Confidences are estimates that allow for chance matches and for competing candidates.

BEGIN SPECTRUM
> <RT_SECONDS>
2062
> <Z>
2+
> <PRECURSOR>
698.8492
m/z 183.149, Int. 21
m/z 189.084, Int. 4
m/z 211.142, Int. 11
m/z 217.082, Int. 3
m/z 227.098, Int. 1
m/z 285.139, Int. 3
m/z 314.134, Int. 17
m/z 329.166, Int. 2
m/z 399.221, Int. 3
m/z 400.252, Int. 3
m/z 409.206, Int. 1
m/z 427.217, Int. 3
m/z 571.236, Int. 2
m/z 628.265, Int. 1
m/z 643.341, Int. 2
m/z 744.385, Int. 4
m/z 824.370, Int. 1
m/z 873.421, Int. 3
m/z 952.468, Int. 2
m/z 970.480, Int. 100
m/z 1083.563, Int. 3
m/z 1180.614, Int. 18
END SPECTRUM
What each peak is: 400.252 (y4); 643.341 (y6); 744.385 (y7); 873.421 (y8); 970.480 (y9); 1083.563 (y10); 1180.614 (y11); 217.082 (b2); 314.134 (b3); 427.217 (b4); 952.468 (y9-H2O); 409.206 (b4-H2O); 189.084 (a2); 399.221 (a4); 183.149 (internal PI-CO); 211.142 (internal PI); 571.236 (internal PETNE)
First choice: SEPIPETNEGPVK - near certain, 99%
PTMs: none
Elemental formula: C60H97N15O23
Mass error: -3.1 ppm
Matched intensity: 96%
Bonds covered: 7 of 12
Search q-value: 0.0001
Protein match: Protein disulfide-isomerase A3 (Pdia3, P11598)
Protein's organism: Rattus norvegicus
Observed mass: 1395.684 Da
Order taken from the database: S1-E2, N8-E9, G10-K13

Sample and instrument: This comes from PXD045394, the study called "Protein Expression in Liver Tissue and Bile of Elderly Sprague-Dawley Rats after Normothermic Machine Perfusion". The sample was obtained from Rattus norvegicus. Sample details: strain: Sprague-Dawley; material: liver tissue. Proteins were cut into peptides with trypsin. Acquisition instrument: impact II.